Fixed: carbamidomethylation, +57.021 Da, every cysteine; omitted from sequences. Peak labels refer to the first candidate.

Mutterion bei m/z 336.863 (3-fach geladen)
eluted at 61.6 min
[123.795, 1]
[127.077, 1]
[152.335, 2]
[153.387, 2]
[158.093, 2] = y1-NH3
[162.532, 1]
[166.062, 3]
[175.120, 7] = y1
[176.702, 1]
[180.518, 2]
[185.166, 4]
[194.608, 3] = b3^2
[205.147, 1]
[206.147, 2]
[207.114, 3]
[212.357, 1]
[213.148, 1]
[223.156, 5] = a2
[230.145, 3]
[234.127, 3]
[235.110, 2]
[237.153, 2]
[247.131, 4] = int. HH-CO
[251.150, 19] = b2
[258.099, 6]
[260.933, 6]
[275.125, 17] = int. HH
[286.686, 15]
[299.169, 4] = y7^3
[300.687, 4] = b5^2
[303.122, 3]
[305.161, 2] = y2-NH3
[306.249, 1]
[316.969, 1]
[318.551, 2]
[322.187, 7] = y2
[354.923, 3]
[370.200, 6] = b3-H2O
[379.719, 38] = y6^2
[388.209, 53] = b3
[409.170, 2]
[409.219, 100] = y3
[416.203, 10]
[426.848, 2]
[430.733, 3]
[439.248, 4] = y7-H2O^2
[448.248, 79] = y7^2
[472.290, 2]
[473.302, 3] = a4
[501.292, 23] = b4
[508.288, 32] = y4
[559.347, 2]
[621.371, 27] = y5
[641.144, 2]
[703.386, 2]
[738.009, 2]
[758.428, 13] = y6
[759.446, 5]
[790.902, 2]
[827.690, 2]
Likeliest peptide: IHHLVSFR (almost certain, 99%)
Chemical formula: C47H73N15O10
Theoretical neutral mass: 1007.5665 Da
Bond coverage: 7 of 7
Protein: Cytochrome B pre-mRNA-processing protein 6 (CBP6, P07253)
Protein's organism: Saccharomyces cerevisiae
Order taken from the database: none

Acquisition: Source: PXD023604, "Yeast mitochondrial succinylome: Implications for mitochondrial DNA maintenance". The sample material stems from Saccharomyces cerevisiae. Conditions of this sample: material: mitochondria (mitoplasts); genotype: wild type; extract: anti-succinyllysine enrichment. Digestion enzyme: trypsin. Peptides were fragmented with HCD and the spectra were recorded on LTQ Orbitrap Elite.